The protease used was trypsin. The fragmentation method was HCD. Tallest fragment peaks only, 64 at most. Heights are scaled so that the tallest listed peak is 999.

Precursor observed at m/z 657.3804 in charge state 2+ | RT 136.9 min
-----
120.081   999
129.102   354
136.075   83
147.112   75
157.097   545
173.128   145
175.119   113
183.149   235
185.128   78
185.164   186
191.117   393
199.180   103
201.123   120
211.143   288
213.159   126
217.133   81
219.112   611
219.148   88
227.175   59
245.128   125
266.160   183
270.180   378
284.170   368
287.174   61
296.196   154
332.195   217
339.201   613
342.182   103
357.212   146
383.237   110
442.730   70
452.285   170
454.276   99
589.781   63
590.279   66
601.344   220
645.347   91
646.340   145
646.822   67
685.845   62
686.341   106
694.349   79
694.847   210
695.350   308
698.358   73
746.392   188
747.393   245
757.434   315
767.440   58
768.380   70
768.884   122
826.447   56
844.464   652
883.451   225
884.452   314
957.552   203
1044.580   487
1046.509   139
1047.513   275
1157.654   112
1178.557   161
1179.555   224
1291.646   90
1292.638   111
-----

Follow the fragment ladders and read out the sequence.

The precursor has m/z 657.3804 and charge 2+, which gives a neutral mass of 1312.746 Da.

y ions in order from the C-terminus, measured from water plus a proton (19.018):
y1 147.112: +128.094 = K
y2 284.170: +137.058 = H
y3 383.237: +99.067 = V
y4 454.276: +71.039 = A
y5 601.344: +147.068 = F
y? 757.434: +156.090 = a gap that may be R, or G + V (this step gives no order)
y? 844.464: +87.030 = S
y? 957.552: +113.088 = L/I
y? 1044.580: +87.028 = S
y? 1157.654: +113.074 = L/I
From the final y ion to the whole peptide (MH+): 156.10 = a gap that may be R, or G + V (this step gives no order)

b ions in order from the N-terminus, measured from a proton (1.007):
b? 157.097: +156.090 = a gap that may be R, or G + V (this step gives no order)
b? 270.180: +113.083 = L/I
b? 357.212: +87.032 = S

These singly charged ions give only part of the sequence: {156.090}LSLS{156.090}FAVHK. I and L are not distinguished.

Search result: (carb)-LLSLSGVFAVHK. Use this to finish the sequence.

Gap 156.090 -> (carb)-L (156.090)
Gap 156.090 -> GV (156.090)
The whole peptide comes to 1312.750 Da, against 1312.746 measured.

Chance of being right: 0.99
Ions assigned: Imm-F at 120.081, y8 at 844.464, b3-H2O at 339.201, int(FA) at 219.112, b1 at 157.097, y10 at 1044.580, int(FA-CO) at 191.117, b2 at 270.180, y2 at 284.170, a1 at 129.102, y7 at 757.434, y5 at 601.344, y9 at 957.552, y2-H2O at 266.160, b4-H2O at 452.285, b3 at 357.212, int(LS-CO) at 173.128, int(LS) at 201.123, y11 at 1157.654, y3 at 383.237, y4 at 454.276, y1 at 147.112, y8-H2O at 826.447